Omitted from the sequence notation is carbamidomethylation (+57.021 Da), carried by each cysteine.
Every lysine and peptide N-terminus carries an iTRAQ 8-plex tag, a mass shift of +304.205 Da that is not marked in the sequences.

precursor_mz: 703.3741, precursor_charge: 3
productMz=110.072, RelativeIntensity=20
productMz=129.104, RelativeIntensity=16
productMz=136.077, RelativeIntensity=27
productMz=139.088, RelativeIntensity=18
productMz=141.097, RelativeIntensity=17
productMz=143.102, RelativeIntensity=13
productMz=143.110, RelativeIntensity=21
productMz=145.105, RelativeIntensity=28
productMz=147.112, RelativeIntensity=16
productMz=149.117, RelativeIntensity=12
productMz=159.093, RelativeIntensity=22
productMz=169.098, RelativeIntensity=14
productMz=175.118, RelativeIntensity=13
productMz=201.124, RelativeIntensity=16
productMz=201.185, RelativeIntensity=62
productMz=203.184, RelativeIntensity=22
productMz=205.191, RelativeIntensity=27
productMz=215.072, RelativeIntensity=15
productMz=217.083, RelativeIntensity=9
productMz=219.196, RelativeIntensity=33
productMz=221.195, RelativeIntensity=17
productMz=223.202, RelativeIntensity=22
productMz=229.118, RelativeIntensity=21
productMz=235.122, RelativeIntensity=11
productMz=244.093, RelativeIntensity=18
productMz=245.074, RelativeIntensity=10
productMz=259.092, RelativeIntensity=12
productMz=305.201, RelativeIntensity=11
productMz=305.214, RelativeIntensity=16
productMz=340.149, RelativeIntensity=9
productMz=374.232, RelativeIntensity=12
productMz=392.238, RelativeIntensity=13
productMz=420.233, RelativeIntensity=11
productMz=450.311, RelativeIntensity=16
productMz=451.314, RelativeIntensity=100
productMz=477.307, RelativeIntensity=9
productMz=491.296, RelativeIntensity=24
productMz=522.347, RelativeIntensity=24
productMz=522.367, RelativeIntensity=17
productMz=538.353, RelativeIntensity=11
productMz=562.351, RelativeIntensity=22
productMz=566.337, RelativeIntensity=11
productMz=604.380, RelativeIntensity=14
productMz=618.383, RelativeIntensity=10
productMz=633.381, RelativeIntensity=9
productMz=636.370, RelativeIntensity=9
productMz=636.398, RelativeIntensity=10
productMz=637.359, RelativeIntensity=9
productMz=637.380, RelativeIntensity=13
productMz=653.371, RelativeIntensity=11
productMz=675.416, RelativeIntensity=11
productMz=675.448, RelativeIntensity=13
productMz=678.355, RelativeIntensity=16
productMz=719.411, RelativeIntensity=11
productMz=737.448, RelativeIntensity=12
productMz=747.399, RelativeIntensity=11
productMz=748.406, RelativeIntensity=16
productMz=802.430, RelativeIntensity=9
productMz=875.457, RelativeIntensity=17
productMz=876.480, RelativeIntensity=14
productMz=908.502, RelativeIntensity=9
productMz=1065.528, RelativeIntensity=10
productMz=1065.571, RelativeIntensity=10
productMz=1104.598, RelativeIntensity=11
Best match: WIDTTSGIYNSDK - 99%
Elemental formula: C80[13C]14H146N22[15N]2O30
Theoretical neutral mass: 2107.1047 Da
Explained intensity: 23%
Bond coverage: 7 of 12
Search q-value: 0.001
Species: Felis catus
Measured neutral mass: 2107.100 Da
Residues the ladder does not order: T4-G7, I8-N10
Interpreted peaks:
* 451.31 = y1
* 566.34 = y2
* 653.37 = y3
* 491.30 = b1
* 604.38 = b2
* 719.41 = b3
* 1065.57 = b7
* 802.43 = b4-18
* 136.08 = Y immonium
* 159.09 = W immonium
* 305.21 = intact tag

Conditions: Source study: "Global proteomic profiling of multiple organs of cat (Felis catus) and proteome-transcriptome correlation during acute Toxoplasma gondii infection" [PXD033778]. This sample is of Felis catus origin. Recorded for this sample: time: 7 days post-infection. Proteins were subjected to digestion with trypsin. These spectra were measured on TripleTOF 5600.